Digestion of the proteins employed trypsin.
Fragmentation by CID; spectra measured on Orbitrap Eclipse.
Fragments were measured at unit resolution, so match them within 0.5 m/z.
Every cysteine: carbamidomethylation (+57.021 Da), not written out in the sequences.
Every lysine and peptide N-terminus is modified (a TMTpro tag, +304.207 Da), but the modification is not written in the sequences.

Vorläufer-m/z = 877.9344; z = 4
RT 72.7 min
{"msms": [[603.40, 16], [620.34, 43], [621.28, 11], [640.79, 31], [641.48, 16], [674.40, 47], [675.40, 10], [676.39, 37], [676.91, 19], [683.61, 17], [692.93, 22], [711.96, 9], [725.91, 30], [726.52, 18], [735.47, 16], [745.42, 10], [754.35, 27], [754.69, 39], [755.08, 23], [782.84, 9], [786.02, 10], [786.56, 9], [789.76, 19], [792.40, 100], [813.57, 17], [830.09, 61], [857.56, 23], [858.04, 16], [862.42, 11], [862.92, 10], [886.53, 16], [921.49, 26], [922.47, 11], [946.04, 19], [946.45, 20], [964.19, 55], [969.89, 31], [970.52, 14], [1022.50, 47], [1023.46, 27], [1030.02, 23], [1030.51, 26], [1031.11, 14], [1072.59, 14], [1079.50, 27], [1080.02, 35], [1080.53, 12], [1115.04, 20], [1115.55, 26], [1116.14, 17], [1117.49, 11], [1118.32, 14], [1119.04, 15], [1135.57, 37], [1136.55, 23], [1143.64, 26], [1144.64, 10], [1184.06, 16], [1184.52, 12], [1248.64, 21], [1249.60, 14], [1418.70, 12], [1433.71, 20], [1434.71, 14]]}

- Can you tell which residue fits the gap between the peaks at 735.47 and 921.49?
  A gap of 186.02 fits tryptophan (W), residue mass 186.08.

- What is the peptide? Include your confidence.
  GVAAAPDGEAHAVGTDSAGHGQLLTWDGTTWR
Conf.: firm
Could also be: none found

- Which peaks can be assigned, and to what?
  603.40 b4, 620.34 y5, 621.28 y5 isotope, 640.79 b11^2, 674.40 b5, 675.40 b5 isotope, 676.39 b12^2, 725.91 b13^2, 735.47 y6, 754.69 b14^2 or b22^3, 792.40 b23^3, 830.09 b24^3, 862.42 b16^2, 886.53 b7, 921.49 y7, 922.47 y7 isotope, 964.19 b27^3, 969.89 b19^2 or y28^3, 1022.50 y8, 1023.46 y8 isotope, 1072.59 b9, 1080.02 y20^2, 1115.04 y21^2, 1135.57 y9, 1136.55 y9 isotope, 1143.64 b10, 1144.64 b10 isotope, 1184.06 y22^2, 1248.64 y10, 1249.60 y10 isotope, 1433.71 y12, 1434.71 y12 isotope

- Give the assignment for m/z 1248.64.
  The ion y10 gives the peak at m/z 1248.64; it corresponds to the last 10 residues (LLTWDGTTWR), charge 1+.

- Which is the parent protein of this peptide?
  Uncharacterized protein (KY5_0756, A0A291Q2T0), residues 107 to 138.

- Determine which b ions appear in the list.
  b4, b5, b7, b9, b10, b11, b12, b13, b16, b23, b24 and b27.